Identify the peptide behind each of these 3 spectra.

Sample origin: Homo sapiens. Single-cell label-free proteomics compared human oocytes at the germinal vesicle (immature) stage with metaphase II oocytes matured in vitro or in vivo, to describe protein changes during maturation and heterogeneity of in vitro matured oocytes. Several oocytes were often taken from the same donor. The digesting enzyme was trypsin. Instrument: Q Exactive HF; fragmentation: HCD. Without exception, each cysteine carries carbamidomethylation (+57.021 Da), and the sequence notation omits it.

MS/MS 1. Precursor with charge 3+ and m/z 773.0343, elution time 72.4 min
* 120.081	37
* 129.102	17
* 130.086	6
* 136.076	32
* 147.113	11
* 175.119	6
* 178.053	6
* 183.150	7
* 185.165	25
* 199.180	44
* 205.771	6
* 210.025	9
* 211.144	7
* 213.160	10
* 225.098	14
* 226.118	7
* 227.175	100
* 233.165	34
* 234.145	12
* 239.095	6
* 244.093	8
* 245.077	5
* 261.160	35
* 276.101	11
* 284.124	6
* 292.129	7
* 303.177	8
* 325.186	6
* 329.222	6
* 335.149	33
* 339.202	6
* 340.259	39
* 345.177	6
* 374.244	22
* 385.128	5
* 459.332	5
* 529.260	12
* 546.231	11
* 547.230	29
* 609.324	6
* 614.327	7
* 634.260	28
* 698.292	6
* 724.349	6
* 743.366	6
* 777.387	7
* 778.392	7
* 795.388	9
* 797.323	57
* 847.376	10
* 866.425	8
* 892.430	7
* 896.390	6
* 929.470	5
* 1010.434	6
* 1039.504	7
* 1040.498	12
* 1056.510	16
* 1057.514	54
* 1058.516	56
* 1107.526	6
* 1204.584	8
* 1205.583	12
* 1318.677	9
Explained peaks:
- 175.119: y1
- 335.149: y2
- 547.230: y4
- 634.260: y5
- 797.323: y6
- 896.390: y7
- 1010.434: y8
- 261.160: b2
- 374.244: b3
- 233.165: a2
- 120.081: Imm-F
- 136.076: Imm-Y
Match: LFLLADEVYQDNVYSPDCR
Probability: 99%
Modifications: only the fixed ones
Monoisotopic mass: 2316.0732 Da
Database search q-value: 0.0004

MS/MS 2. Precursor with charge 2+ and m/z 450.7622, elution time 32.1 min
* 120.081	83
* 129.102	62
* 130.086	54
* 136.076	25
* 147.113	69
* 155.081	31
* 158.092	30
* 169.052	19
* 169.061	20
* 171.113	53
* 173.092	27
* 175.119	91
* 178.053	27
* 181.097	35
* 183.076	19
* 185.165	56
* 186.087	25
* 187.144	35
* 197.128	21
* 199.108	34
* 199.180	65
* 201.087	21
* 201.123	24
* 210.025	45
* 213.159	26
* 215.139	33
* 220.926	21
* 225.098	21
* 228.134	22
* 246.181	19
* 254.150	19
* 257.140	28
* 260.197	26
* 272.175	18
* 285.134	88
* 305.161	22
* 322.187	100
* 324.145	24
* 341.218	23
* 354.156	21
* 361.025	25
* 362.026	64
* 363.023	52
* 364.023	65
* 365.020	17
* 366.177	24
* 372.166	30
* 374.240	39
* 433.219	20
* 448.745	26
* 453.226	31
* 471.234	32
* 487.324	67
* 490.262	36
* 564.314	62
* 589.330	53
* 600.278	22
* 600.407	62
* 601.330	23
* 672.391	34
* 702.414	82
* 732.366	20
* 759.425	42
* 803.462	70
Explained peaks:
- 147.113: y1
- 246.181: y2
- 374.240: y3
- 487.324: y4
- 129.102: y1-H2O
- 130.086: y1-NH3
- 201.123: a2
Match: EVQGLQVK
Probability: 90%
Alternative assignments: NADLQVLK, 5%
Modifications: none
Monoisotopic mass: 899.5076 Da
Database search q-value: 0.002

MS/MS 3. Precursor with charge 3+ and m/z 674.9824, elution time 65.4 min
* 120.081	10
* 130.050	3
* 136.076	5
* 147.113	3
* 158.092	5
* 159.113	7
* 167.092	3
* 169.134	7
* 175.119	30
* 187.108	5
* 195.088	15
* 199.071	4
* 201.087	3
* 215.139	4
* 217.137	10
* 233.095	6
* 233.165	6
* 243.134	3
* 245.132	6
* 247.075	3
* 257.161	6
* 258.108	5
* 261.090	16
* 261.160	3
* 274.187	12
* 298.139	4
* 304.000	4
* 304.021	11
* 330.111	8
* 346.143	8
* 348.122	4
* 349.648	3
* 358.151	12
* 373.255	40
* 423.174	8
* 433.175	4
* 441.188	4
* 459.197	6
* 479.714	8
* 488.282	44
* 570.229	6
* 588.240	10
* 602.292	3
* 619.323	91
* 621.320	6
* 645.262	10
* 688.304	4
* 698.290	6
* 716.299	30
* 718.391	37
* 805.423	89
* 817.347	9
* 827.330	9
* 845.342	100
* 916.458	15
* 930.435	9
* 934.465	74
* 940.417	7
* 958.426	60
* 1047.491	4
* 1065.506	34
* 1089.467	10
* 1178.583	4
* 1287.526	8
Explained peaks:
- 175.119: y1
- 274.187: y2
- 373.255: y3
- 488.282: y4
- 619.323: y5
- 718.391: y6
- 805.423: y7
- 934.465: y8
- 1065.506: y9
- 1178.583: y10
- 195.088: b2
- 358.151: b3
- 459.197: b4
- 588.240: b5
- 645.262: b6
- 716.299: b7
- 845.342: b8
- 423.174: b8 2+
- 958.426: b9
- 479.714: b9 2+
- 1089.467: b10
- 158.092: y1-NH3
- 257.161: y2-NH3
- 602.292: y5-NH3
- 916.458: y8-H2O
- 1047.491: y9-H2O
- 441.188: b4-H2O
- 570.229: b5-H2O
- 698.290: b7-H2O
- 349.648: b7-H2O 2+
- 827.330: b8-H2O
- 940.417: b9-H2O
- 1287.526: b12-H2O
- 167.092: a2
- 688.304: a7
- 817.347: a8
- 930.435: a9
- 159.113: int. SV-CO
- 187.108: int. SV
- 201.087: int. AE
- 215.139: int. EL-CO
- 217.137: int. LM-CO
- 233.095: int. ME-CO
- 243.134: int. EL
- 245.132: int. LM
- 247.075: int. MD
- 258.108: int. EGA
- 261.090: int. ME
- 330.111: int. MES-H2O
- 346.143: int. VMD
- 348.122: int. MES
- 433.175: int. SVMD
- 136.076: Imm-Y
Match: GHYTEGAELMESVMDVVR
Probability: 99%
Modifications: none
Monoisotopic mass: 2021.9187 Da
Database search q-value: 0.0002